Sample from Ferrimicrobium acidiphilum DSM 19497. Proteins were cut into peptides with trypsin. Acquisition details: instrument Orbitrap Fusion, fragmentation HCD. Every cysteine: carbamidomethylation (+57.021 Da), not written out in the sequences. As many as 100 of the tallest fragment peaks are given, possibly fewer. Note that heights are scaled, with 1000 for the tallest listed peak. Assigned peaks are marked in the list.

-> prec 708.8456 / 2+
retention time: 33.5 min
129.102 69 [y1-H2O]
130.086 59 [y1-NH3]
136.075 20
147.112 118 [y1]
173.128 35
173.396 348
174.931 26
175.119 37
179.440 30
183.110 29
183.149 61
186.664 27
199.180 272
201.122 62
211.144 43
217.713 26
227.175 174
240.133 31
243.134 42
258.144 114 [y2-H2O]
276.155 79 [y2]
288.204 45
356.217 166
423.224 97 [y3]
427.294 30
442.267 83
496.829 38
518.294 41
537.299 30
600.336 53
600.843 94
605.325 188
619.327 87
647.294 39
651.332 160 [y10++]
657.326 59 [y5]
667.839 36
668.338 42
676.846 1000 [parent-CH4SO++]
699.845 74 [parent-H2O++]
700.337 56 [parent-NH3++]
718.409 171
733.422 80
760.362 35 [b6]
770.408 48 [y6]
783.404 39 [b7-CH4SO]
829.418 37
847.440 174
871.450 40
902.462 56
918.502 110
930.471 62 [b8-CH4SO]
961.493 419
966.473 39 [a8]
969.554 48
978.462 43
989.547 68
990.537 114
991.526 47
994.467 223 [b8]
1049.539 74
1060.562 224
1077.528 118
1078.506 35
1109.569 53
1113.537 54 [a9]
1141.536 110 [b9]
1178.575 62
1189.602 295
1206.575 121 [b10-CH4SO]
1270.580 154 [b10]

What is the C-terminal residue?
Lysine, written K.

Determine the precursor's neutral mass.
It is 1415.677 Da, since (m/z − 1.00728) × 2 gives that value.

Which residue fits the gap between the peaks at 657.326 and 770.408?
Gap of 113.082 observed, consistent with residue mass 113.084 for leucine or isoleucine (L/I).

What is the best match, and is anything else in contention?
DREM[+15.9949]VLSFFEK [confident]
Probably mixed in: LLEVNELSTEIR/2 at m/z 708.39, with y1 175.119, b2 227.175, y2 288.204, b3 356.217, y4 518.294, y5 605.325, y6 718.409, y8 961.493, y9 1060.562, y10 1189.602